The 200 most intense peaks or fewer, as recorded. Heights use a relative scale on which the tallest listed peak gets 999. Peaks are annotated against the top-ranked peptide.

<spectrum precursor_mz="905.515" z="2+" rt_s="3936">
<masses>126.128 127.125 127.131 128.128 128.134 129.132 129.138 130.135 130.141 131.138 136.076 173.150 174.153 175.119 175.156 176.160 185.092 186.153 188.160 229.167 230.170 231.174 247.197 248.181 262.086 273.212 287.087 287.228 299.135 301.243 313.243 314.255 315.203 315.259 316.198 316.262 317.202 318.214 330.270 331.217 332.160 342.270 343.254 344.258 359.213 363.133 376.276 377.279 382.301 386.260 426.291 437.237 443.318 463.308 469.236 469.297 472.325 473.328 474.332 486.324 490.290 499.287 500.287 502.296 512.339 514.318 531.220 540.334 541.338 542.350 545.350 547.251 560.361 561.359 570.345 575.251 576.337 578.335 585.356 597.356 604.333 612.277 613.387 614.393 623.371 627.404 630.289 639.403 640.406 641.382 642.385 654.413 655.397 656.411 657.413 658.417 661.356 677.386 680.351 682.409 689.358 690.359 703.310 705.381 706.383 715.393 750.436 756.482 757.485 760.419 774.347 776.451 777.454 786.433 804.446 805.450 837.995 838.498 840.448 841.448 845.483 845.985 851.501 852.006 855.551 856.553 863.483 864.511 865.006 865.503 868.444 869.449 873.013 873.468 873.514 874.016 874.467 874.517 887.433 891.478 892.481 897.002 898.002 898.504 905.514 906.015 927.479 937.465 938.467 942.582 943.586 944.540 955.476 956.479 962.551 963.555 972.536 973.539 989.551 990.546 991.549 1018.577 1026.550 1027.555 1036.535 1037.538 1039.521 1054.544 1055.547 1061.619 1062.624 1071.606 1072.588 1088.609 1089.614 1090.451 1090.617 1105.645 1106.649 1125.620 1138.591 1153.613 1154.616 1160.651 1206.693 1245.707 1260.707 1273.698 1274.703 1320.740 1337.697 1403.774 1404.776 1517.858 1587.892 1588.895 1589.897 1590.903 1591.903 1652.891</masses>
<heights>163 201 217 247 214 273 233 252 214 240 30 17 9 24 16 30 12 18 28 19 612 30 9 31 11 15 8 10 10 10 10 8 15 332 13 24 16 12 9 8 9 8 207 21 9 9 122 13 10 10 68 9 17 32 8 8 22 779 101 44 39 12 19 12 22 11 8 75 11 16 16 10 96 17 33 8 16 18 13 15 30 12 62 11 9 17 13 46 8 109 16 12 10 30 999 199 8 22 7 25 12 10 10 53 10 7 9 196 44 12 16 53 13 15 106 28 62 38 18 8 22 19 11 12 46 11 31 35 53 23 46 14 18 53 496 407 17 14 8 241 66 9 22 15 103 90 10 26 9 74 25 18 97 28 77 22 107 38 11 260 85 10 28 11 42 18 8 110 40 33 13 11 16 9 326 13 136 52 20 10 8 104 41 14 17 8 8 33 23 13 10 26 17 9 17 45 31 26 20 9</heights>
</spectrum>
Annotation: 376.276 -> y1, 473.328 -> y2, 560.361 -> y3, 657.413 -> y4, 756.482 -> y5, 855.551 -> y6, 942.582 -> y7, 1105.645 -> y8, 1206.693 -> y9, 1320.740 -> y10, 343.254 -> b1, 490.290 -> b2, 604.333 -> b3, 705.381 -> b4, 868.444 -> b5, 955.476 -> b6, 1054.544 -> b7, 1153.613 -> b8, 1337.697 -> b10, 542.350 -> y3-18, 639.403 -> y4-18, 1403.774 -> y11-64, 426.291 -> b2-64, 540.334 -> b3-64, 641.382 -> b4-64, 804.446 -> b5-64, 891.478 -> b6-64, 937.465 -> b6-18, 990.546 -> b7-64, 1036.535 -> b7-18, 1089.614 -> b8-64, 1273.698 -> b10-64, 315.259 -> a1, 576.337 -> a3, 677.386 -> a4, 840.448 -> a5, 927.479 -> a6, 1026.550 -> a7, 1125.620 -> a8, 873.514 -> prec-64(2+), 897.002 -> prec-17(2+), 905.514 -> prec(2+), 185.092 -> int(PS), 262.086 -> int(M(+15.99)N), 363.133 -> int(M(+15.99)NT), 136.076 -> immonium Y, 230.170 -> cleaved tag, 126.128 -> reporter ion, 127.125 -> reporter ion, 127.131 -> reporter ion, 128.128 -> reporter ion, 128.134 -> reporter ion, 129.132 -> reporter ion, 129.138 -> reporter ion, 130.135 -> reporter ion, 130.141 -> reporter ion, 131.138 -> reporter ion, 231.174 -> cleaved tag M+1, 316.262 -> a1 M+1, 344.258 -> b1 M+1, 377.279 -> y1 M+1, 474.332 -> y2 M+1, 541.338 -> b3-64 M+1, 561.359 -> y3 M+1, 640.406 -> y4-18 M+1, 642.385 -> b4-64 M+1, 658.417 -> y4 M+1, 706.383 -> b4 M+1, 757.485 -> y5 M+1, 805.450 -> b5-64 M+1, 841.448 -> a5 M+1, 856.553 -> y6 M+1, 869.449 -> b5 M+1, 874.016 -> prec-64(2+) M+1, 874.517 -> prec-64(2+) M+2, 892.481 -> b6-64 M+1, 906.015 -> prec(2+) M+1, 938.467 -> b6-18 M+1, 943.586 -> y7 M+1, 956.479 -> b6 M+1, 991.549 -> b7-64 M+1, 1027.555 -> a7 M+1, 1037.538 -> b7-18 M+1, 1055.547 -> b7 M+1, 1090.617 -> b8-64 M+1, 1106.649 -> y8 M+1, 1154.616 -> b8 M+1, 1274.703 -> b10-64 M+1, 1404.776 -> y11-64 M+1
Ranking:
#1 (+229.16)-IM(+15.99)NTYSVVPSPK(+229.16) (0.99)
Molecular formula: C76[13C]8H138N16[15N]2O23S
Matched intensity: 83%
Bonds covered: 11 of 11
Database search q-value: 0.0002
Neutral mass: 1809.015 Da
Stretches of unproven order: none

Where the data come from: Material from Drosophila melanogaster was analysed. Experimental condition: run type: fraction series; strain: w1118; material: thorax (skeletal muscle), male; mixed conditions: age 1 week and 8 weeks; fraction: 11. enzyme=trypsin. Mass spectrometer Orbitrap Fusion, fragmentation HCD.